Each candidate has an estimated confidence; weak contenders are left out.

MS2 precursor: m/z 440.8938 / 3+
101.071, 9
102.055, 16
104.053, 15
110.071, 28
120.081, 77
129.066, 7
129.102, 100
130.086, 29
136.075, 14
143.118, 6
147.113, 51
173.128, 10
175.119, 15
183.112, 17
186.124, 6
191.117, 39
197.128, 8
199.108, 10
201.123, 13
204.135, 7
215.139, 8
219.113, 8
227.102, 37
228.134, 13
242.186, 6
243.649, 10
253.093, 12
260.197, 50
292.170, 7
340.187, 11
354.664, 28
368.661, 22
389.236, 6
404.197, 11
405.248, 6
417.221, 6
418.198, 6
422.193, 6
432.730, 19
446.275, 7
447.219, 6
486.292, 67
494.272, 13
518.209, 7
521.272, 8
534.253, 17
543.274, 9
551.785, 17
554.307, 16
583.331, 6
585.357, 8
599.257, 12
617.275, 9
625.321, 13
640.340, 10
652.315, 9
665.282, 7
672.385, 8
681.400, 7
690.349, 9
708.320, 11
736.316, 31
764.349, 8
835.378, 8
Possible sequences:
1. AFDHQHVPEIK (prob. 99%)
Chemical formula: C60H89N17O17
Calculated mass: 1319.6622 Da
Precursor error: -2.0 ppm
Measured neutral mass: 1319.660 Da
Ions assigned:
mz,ion
129.102,y1-H2O
120.081,imm. F
486.292,y4
147.113,y1
260.197,y2
191.117,a2
227.102,internal PE
736.316,b6
130.086,y1-NH3
110.071,imm. H
368.661,b6++
551.785,y9++
102.055,imm. E
625.321,y10++
494.272,y8++
599.257,b5
253.093,internal DH
340.187,internal PEI
708.320,a6
199.108,internal PE-CO
243.649,y4++
543.274,y9-NH3++
101.071,imm. Q
835.378,b7
219.113,b2
197.128,internal VP
585.357,y5
518.209,internal DHQH
242.186,y2-H2O
418.198,b7++
389.236,y3

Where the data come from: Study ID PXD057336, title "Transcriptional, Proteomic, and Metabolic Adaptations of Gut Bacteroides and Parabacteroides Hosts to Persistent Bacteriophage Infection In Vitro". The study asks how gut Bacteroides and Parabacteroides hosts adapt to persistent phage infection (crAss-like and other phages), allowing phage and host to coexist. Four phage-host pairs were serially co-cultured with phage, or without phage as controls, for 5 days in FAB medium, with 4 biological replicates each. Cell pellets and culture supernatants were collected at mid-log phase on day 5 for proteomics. The enzyme used for digestion was trypsin. For these measurements the instrument was Orbitrap Exploris 480 and fragmentation was done by HCD.